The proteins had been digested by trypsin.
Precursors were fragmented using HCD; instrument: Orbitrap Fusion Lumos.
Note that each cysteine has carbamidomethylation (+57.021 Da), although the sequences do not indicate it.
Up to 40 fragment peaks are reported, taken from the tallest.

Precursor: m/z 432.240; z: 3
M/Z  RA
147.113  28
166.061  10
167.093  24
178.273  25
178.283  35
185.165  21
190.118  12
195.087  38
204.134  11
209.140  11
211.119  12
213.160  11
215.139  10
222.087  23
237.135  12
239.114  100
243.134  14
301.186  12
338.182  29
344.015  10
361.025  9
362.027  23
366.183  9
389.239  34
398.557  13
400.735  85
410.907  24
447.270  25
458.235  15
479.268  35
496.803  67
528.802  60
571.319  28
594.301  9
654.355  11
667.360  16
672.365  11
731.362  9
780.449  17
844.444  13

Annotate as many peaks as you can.
147.113 y1 +K; 204.134 y2 +G; 594.301 y5 +RM[+15.9949]S; 731.362 y6 +H; 366.183 y6(2+); 844.444 y7 +L; 479.268 y8(2+) +L; 528.802 y9(2+) +V; 398.557 y10(3+) +H; 239.114 b2 +TH; 338.182 b3 +V; 667.360 y6-64; 780.449 y7-64; 447.270 y8-64(2+); 496.803 y9-64(2+); 211.119 a2; 410.907 precursor-64(3+)

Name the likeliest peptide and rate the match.
  THVLLHRM[+15.9949]SGK, probability 99%